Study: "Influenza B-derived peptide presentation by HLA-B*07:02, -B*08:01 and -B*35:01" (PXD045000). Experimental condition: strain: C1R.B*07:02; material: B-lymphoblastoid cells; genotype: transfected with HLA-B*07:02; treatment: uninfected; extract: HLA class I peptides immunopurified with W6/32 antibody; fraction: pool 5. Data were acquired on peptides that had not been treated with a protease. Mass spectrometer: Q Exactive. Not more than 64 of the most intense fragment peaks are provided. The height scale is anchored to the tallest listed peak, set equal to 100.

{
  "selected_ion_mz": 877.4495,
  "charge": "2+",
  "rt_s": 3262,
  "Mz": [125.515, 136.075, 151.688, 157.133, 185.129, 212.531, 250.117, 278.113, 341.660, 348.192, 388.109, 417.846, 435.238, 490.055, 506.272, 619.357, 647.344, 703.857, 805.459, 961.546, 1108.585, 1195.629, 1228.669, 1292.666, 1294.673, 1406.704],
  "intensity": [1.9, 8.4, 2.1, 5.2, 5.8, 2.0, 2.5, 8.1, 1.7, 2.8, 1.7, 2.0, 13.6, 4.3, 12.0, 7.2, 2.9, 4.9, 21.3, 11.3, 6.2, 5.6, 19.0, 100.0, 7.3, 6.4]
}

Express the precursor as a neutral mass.
First m/z − 1.00728, then × 2: 1752.884 Da.

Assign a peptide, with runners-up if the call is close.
{"AIYNPSM[+15.9949]GVSVLAPYR": 0.99}

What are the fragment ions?
136.075 [imm. Y]; 157.133 [a2]; 185.129 [b2]; 250.117 [YN-CO internal]; 278.113 [YN internal]; 348.192 [b3]; 435.238 [y3]; 506.272 [y4]; 619.357 [y5]; 703.857 [y13 2+]; 805.459 [y7]; 961.546 [y9]; 1108.585 [y10]; 1228.669 [y12-CH4SO]; 1292.666 [y12]; 1406.704 [y13]

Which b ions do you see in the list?
b2 and b3.

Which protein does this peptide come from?
Nectin-1 (NECTIN1, Q15223), residues 79 to 94.